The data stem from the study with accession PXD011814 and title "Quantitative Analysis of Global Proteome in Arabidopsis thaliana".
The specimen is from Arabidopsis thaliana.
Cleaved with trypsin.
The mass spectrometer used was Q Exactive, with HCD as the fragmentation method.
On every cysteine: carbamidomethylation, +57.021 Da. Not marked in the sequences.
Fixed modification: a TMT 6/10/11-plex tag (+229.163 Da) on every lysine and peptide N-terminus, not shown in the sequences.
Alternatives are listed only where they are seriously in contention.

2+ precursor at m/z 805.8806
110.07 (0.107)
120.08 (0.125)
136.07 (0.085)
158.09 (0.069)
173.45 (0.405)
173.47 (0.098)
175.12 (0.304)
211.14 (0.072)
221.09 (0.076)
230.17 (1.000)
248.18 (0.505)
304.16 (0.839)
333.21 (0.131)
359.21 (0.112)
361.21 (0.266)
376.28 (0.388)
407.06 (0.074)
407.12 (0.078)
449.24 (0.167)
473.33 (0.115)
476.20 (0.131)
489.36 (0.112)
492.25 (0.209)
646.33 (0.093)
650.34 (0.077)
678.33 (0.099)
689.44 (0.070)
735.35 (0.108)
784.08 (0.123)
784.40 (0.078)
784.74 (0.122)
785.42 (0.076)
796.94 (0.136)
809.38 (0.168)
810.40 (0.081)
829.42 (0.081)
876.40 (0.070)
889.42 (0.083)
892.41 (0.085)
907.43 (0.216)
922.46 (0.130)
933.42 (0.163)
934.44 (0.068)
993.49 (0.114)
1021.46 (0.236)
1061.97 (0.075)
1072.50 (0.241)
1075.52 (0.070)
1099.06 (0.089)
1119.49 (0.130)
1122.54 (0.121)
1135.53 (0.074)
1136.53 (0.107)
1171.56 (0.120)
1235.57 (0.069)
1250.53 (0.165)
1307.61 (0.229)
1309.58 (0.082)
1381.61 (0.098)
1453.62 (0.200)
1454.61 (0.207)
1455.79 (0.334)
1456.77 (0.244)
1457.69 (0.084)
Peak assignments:
ion	m/z
y1	175.12
y2	304.16
y4	476.20
y8	876.40
y9	933.42
y10	1119.49
y11	1250.53
b1	361.21
b2	492.25
b3	678.33
b4	735.35
b6	907.43
b8	1135.53
b10	1307.61
y1-17	158.09
b6-18	889.42
a1	333.21
a3	650.34
intact tag	230.17
Top candidate: MMWGATVEGDER (confident)
Modified residues: only the fixed ones
Molecular formula: C65[13C]4H108N17[15N]O22S2
Calculated mass: 1609.7432 Da
Precursor mass error: +2.2 ppm
Matched intensity: 41%
Bonds covered: 8 of 11
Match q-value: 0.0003